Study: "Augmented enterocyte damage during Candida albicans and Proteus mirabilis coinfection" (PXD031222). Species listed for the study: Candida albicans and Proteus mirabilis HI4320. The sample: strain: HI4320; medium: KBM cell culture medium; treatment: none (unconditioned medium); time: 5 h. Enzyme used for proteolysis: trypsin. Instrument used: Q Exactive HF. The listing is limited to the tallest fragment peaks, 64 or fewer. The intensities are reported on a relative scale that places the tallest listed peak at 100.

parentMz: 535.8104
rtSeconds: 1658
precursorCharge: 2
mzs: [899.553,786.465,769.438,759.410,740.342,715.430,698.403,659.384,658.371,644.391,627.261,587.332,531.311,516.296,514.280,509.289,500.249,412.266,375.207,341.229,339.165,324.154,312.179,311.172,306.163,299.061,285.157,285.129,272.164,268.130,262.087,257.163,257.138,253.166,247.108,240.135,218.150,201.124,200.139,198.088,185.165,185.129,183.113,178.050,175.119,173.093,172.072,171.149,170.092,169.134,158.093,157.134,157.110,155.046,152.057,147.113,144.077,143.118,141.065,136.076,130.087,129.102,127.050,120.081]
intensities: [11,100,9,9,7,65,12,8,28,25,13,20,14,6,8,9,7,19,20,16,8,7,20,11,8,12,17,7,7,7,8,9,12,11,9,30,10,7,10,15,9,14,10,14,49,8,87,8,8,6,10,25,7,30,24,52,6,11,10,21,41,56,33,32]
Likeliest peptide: GNIAAIRPMK (confidence 99%)
Modified residues: none
Chemical formula: C46H83N15O12S
Calculated monoisotopic mass: 1069.6066 Da
Backbone bonds with an ion: 7 of 9
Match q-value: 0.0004
From protein: Cell shape-determining protein MreB (mreB, B4EX30)
Location: 68-77
Protein's organism: Proteus mirabilis
Stretches of unproven order: G1-N2, P8-M9
Peaks accounted for: {"147.113": "y1", "375.207": "y3", "531.311": "y4", "644.391": "y5", "715.430": "y6", "786.465": "y7", "899.553": "y8", "172.072": "b2", "285.157": "b3", "129.102": "y1-H2O", "130.087": "y1-NH3", "514.280": "y4-NH3", "698.403": "y6-NH3", "769.438": "y7-NH3", "155.046": "b2-NH3", "268.130": "b3-NH3", "339.165": "b4-NH3", "144.077": "a2", "257.163": "a3", "157.134": "internal-IA-CO", "185.129": "internal-IA", "341.229": "internal-AIR", "412.266": "internal-AAIR"}